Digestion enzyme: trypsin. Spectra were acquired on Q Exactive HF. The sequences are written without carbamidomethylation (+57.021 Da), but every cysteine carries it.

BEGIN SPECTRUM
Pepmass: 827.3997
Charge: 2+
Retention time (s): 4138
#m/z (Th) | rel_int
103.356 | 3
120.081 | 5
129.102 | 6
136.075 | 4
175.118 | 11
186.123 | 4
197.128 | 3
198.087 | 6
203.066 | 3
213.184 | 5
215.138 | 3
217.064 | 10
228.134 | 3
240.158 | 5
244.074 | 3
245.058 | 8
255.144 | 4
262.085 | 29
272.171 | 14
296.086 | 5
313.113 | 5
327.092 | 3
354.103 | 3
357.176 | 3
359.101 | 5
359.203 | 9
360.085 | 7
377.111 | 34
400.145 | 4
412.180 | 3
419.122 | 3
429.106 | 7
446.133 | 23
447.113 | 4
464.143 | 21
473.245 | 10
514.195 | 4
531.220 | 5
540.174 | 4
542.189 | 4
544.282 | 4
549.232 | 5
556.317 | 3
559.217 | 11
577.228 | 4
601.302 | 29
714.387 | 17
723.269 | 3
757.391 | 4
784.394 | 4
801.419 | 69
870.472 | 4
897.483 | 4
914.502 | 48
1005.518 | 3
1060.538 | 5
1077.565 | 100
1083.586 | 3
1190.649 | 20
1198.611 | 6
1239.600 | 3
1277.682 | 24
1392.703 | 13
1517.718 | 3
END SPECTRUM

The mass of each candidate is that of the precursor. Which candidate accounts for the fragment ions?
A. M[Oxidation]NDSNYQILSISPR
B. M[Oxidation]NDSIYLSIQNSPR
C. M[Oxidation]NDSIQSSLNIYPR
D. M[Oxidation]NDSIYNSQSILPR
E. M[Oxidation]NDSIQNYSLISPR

The peptide is M[Oxidation]NDSIYLSIQNSPR (B). Matching the b and y ions to the spectrum gives 9 for A, 16 for B, 10 for C, 11 for D and 11 for E.

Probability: 99%
Ion assignments: 136.075 [immonium Y], 175.118 [y1+], 198.087 [b2-CH4SO+], 203.066 [internal-DS], 244.074 [b2-H2O+], 245.058 [b2-NH3+], 255.144 [y2-NH3+], 262.085 [b2+], 272.171 [y2+], 313.113 [b3-CH4SO+], 359.101 [b3-H2O+], 359.203 [y3+], 360.085 [b3-NH3+], 377.111 [b3+], 400.145 [b4-CH4SO+], 446.133 [b4-H2O+], 447.113 [b4-NH3+], 464.143 [b4+], 473.245 [y4+], 549.232 [a5+], 559.217 [b5-H2O+], 577.228 [b5+], 601.302 [y5+], 714.387 [y6+], 723.269 [b6-NH3+], 784.394 [y7-NH3+], 801.419 [y7+], 897.483 [y8-NH3+], 914.502 [y8+], 1060.538 [y9-NH3+], 1077.565 [y9+], 1190.649 [y10+], 1277.682 [y11+], 1392.703 [y12+]